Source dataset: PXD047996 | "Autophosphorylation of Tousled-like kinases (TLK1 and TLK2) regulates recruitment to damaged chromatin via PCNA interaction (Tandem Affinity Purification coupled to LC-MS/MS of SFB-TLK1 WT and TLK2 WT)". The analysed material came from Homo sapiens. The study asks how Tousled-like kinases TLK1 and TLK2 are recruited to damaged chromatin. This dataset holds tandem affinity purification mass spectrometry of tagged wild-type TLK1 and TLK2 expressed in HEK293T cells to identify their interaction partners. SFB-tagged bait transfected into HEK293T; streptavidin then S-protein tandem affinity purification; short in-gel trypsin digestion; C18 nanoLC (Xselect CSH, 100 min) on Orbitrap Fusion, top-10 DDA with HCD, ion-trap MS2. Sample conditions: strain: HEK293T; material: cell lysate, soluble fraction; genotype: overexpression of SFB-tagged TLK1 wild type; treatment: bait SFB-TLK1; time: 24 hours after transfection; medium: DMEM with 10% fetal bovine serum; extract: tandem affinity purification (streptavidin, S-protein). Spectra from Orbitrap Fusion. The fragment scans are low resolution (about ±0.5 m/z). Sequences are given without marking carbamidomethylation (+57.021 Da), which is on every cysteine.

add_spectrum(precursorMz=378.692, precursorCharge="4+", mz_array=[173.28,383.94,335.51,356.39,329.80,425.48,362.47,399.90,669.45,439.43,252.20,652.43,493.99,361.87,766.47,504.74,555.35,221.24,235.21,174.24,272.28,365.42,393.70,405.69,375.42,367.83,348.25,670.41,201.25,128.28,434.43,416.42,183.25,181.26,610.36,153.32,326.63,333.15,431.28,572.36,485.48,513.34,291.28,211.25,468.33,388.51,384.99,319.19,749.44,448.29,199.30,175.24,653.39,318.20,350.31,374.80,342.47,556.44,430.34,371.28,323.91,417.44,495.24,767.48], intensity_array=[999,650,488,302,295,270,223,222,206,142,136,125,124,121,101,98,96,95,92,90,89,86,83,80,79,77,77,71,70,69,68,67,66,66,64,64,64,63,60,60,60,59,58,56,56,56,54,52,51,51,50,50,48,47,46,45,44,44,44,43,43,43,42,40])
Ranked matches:
1. SLLNHT[Phospho]PPSGRPR (confidence 0.80)
2. S[Phospho]LLNHTPPSGRPR (confidence 0.20)
Same sequence; the site is what is uncertain.
Protein match: Serine/threonine-protein kinase tousled-like 1 (TLK1, Q9UKI8)
Residues: 33-45
Species: Homo sapiens
Observed mass: 1510.739 Da
Labelled peaks for the first candidate:
272.28: y2
485.48: y4
572.36: y5
335.51: y6^2
766.47: y7
383.94: y7^2
362.47: y9^3
201.25: b2
555.35: y5-17
652.43: y6-17
425.48: y8-98^2
356.39: y9-18^3
173.28: a2
493.99: b10-98^2 or y9-98^2
669.45: y6 or b12^2
556.44: y5-17 13C
653.39: y6-17 13C
767.48: y7 13C